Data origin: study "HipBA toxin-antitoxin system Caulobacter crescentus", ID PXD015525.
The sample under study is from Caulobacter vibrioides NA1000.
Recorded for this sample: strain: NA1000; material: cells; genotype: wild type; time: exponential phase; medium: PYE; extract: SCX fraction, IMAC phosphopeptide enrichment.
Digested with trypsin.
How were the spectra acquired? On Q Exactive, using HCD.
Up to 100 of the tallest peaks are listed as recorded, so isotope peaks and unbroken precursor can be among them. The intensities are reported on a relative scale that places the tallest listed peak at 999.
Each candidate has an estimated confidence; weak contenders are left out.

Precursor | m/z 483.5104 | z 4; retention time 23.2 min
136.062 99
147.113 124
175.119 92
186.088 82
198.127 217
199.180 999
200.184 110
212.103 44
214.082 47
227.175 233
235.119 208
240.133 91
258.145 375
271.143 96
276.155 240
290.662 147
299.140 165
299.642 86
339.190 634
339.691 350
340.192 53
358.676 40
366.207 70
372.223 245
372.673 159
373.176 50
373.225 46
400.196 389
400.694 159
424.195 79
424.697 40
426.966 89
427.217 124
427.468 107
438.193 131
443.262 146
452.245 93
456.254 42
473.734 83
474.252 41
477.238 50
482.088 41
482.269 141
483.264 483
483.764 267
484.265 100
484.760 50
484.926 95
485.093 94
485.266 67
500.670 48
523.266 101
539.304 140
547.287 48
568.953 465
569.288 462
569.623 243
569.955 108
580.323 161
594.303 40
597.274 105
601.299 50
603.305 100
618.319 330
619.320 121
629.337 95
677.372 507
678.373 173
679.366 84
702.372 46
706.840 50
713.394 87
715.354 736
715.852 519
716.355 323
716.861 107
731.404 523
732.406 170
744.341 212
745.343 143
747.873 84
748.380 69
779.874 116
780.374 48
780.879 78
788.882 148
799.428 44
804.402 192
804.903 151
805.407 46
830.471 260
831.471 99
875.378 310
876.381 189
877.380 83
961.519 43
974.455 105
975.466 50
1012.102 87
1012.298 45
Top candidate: LIPNNRDFMVLARDEK
Certainty: very high, 99%
Next best: none
Mods: none
Elemental formula: C84H139N25O25S
Theoretical neutral mass: 1930.0095 Da
Share of listed intensity explained: 39%
Bond coverage: 9 of 15
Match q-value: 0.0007
Assigned peaks:
147.113 y1
199.180 a2
200.184 a2 13C
227.175 b2
258.145 y2-H2O
276.155 y2
366.207 y6 2+
426.966 y14 4+
427.217 y14 4+ 13C
427.468 y14 4+ 13C2
456.254 int LARD
477.238 b8-NH3 2+
547.287 y4
568.953 y14 3+
569.288 y14 3+ 13C
569.623 y14 3+ 13C2
569.955 y14 3+ 13C3
597.274 int PNNRD
601.299 y5-NH3
603.305 y10-H2O 2+
618.319 y5
619.320 y5 13C
713.394 y6-H2O
731.404 y6
732.406 y6 13C
744.341 int PNNRDF
745.343 int PNNRDF 13C
804.402 y13 2+
804.903 y13 2+ 13C
805.407 y13 2+ 13C2
830.471 y7
831.471 y7 13C
961.519 y8